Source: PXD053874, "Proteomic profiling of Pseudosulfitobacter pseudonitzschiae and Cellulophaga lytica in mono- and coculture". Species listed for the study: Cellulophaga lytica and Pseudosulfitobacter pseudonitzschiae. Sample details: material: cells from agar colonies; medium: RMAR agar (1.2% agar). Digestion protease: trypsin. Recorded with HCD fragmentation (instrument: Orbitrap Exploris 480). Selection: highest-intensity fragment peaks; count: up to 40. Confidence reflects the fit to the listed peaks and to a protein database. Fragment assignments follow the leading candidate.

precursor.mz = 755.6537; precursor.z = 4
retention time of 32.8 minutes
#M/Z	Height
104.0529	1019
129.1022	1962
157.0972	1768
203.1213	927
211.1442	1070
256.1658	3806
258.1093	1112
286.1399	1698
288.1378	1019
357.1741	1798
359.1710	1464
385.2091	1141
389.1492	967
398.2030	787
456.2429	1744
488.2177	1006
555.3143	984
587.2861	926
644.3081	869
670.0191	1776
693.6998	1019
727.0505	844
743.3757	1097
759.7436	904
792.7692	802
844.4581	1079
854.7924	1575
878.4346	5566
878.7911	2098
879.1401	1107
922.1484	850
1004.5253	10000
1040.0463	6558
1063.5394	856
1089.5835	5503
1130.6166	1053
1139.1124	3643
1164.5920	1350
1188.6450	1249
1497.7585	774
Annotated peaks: 878.43 y8, 1063.54 y10 +GK, 1164.59 y11 +T, 1497.76 y14 +SFV, 1004.53 y19++, 670.02 y19+++, 1040.05 y20++ +A, 693.70 y20+++, 1089.58 y21++ +V, 1139.11 y22++ +V, 759.74 y22+++, 1188.65 y23++ +V, 792.77 y23+++, 854.79 y25+++ +GE, 922.15 y27+++ +MA, 157.10 b2 +VG, 256.17 b3 +V, 644.31 b7, 743.38 b8 +V, 129.10 a2, 258.11 internal-AGE, 286.14 internal-GEV, 288.14 internal-GVM, 385.21 internal-GEVV, 389.15 internal-MAGE, 398.20 internal-PGDK, 104.05 imm. M
Putative IDs:
1. VGVMAGEVVVAPGDKISFVTGKPFEGTAEK (confidence 90%)
PTMs: none
Elemental formula: C136H219N33O42S
Calculated monoisotopic mass: 3018.5736 Da
Mass error: +4.0 ppm
Backbone bonds with an ion: 12 of 29
Source protein: Pyruvate kinase (Celly_1256, F0RGQ5)
Position in protein: 77-106
Species: Cellulophaga lytica